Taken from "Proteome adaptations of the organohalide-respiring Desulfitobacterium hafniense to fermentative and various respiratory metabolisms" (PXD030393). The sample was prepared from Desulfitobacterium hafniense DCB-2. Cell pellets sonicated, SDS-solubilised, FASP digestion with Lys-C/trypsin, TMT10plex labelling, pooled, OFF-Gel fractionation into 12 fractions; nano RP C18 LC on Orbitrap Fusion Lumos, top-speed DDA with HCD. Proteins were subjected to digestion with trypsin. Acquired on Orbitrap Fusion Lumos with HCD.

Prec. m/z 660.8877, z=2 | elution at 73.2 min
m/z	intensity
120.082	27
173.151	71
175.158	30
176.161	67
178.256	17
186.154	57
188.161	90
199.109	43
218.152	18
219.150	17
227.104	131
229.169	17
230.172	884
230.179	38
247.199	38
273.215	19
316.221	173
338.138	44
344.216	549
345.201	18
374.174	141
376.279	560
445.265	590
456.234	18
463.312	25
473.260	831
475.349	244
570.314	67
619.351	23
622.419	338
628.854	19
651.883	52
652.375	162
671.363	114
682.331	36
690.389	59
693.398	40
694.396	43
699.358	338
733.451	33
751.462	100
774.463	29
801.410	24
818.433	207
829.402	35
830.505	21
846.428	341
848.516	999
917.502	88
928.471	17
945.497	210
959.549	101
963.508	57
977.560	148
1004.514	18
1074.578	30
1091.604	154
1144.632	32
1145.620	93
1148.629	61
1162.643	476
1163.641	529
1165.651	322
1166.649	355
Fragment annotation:
376.28,y(1) +K(tmt)
475.35,y(2) +V
622.42,y(3) +F
751.46,y(4) +E
848.52,y(5) +P
977.56,y(6) +E
344.22,b(1) +(tmt)-N
473.26,b(2) +E
570.31,b(3) +P
699.36,b(4) +E
846.43,b(5) +F
945.50,b(6) +V
733.45,y(4)-H2O
830.51,y(5)-H2O
959.55,y(6)-H2O
456.23,b(2)-NH3
682.33,b(4)-NH3
829.40,b(5)-NH3
928.47,b(6)-NH3
316.22,a(1)
445.27,a(2)
671.36,a(4)
818.43,a(5)
917.50,a(6)
651.88,precursor-H2O++
652.38,precursor-NH3++
199.11,int(EP-CO)
227.10,int(EP)
374.17,int(PEF)
120.08,Imm-F
230.17,tag ion
Possible peptides: {"(tmt)-NEPEFVK(tmt)": "99%"}
Share of listed intensity explained: 72%
Protein's organism: Desulfitobacterium hafniense
Residues the ladder does not order: none